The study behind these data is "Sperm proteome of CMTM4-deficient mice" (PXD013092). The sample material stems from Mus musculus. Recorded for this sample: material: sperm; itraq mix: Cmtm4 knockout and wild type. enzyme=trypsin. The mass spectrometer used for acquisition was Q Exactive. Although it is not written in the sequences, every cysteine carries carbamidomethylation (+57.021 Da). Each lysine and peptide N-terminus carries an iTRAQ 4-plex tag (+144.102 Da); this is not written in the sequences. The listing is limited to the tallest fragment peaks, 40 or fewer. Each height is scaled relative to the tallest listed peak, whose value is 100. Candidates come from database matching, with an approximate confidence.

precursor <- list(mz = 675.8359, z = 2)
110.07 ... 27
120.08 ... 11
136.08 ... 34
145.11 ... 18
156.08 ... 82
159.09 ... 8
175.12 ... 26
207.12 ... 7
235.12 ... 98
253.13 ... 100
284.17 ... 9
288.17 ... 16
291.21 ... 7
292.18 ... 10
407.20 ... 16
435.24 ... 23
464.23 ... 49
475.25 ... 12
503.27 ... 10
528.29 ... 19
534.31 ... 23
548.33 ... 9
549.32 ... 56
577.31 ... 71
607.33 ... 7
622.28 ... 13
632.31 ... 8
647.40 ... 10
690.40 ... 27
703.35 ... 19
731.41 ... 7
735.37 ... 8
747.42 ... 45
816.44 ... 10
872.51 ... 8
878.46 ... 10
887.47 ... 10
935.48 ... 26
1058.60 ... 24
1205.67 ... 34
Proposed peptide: FDGILGMGYPH
Estimated confidence: 0.99
PTMs: only the fixed ones
Mass error: +0.9 ppm
Intensity explained: 68%
Bonds covered: 10 of 10
Cleavage: one end was not made by the enzyme
Annotation:
- immonium H, 110.07
- immonium F, 120.08
- immonium Y, 136.08
- tag ion, 145.11
- y1, 156.08
- y2-H2O, 235.12
- y2, 253.13
- b1, 292.18
- b2, 407.20
- b3, 464.23
- a4, 549.32
- b4, 577.31
- b5, 690.40
- b6, 747.42
- b7, 878.46
- b8, 935.48